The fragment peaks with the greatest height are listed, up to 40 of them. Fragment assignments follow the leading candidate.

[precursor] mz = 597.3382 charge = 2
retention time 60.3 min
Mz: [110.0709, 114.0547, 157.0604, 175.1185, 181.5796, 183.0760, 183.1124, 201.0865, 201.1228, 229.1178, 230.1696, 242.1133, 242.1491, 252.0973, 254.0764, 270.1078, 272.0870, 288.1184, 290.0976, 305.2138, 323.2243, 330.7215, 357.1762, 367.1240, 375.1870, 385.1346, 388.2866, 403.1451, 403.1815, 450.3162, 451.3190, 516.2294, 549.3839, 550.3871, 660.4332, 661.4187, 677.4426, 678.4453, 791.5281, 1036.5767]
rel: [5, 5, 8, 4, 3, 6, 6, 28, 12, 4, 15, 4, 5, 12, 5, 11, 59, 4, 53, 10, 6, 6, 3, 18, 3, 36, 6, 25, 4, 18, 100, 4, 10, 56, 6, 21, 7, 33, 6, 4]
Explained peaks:
| m/z | ion |
|---|---|
| 451.3190 | y1 +K(tmtpro) |
| 550.3871 | y2 +V |
| 678.4453 | y3 +Q |
| 791.5281 | y4 +I |
| 114.0547 | b1 +(ac)-A |
| 201.0865 | b2 +S |
| 288.1184 | b3 +S |
| 403.1451 | b4 +D |
| 516.2294 | b5 +I |
| 660.4332 | y3-18 |
| 661.4187 | y3-17 |
| 183.0760 | b2-18 |
| 270.1078 | b3-18 |
| 385.1346 | b4-18 |
| 201.1228 | DI-28 internal |
| 229.1178 | DI internal |
| 242.1491 | IQ internal |
| 272.0870 | SSD-18 internal |
| 290.0976 | SSD internal |
| 357.1762 | DIQ internal |
| 403.1815 | SSDI internal |
| 305.2138 | cleaved tag |
Top candidate: (ac)-ASSDIQVK(tmtpro) [0.99]
Mass error: -0.5 ppm; Matched intensity: 78%; Backbone bonds with an ion: 7 of 7; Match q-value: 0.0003; From protein: Stathmin (Stmn1, P54227); Protein positions: 2-9; Protein's organism: Mus musculus; Measured neutral mass: 1192.662 Da

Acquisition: Organism: Mus musculus. Sample conditions: material: chondrocytes; extract: total protein (unenriched); fraction: 03. Protein cleavage by trypsin. Spectra were acquired on Orbitrap Fusion Lumos.